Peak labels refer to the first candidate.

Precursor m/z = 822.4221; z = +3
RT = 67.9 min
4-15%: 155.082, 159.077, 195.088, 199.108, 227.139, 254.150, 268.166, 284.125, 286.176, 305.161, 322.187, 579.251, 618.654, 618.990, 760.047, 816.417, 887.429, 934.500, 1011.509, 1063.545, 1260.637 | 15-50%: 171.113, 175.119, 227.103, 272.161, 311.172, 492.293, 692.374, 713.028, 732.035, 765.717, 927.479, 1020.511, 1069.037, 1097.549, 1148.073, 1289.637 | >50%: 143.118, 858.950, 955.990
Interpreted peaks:
- a2, 143.118
- GP internal, 155.082
- TG internal, 159.077
- b2, 171.113
- y1, 175.119
- GH internal, 195.088
- PE-CO internal, 199.108
- PE internal, 227.103
- b3-H2O, 254.150
- b3, 272.161
- GPE internal, 284.125
- y2-NH3, 305.161
- y5²⁺, 311.172
- y2, 322.187
- y4, 492.293
- y6, 692.374
- y20³⁺, 732.035
- y21³⁺, 765.717
- prec-H2O³⁺, 816.417
- y15²⁺, 858.950
- y16²⁺, 927.479
- y8, 934.500
- y17²⁺, 955.990
- y18-H2O²⁺, 1011.509
- b11, 1020.511
- y9, 1063.545
- y19²⁺, 1069.037
- y20²⁺, 1097.549
- y21²⁺, 1148.073
- y11, 1289.637
Shortlist:
* GITGPEGHALSRPEELEAEAVFR (99%)
Formula: C107H169N31O36; Mass error: +4.0 ppm; Share of listed intensity explained: 88%; Protein: Dihydropyrimidinase-related protein 1 (CRMP1, Q14194); Residues: 216-238; Species: Homo sapiens; Measured neutral mass: 2464.244 Da; Stretches of unproven order: G1-I2, P5-E6, A9-S11, P13-E14, L16-E17, A20-V21

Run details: Taxonomy: Homo sapiens. Conditions of this sample: clinical group: histologically normal; time: fetal; material: brain; extract: basic reversed-phase peptide fractionation; method: basic reversed-phase fractionation, LTQ Orbitrap Elite; fraction: 12. Peptides were fragmented with HCD.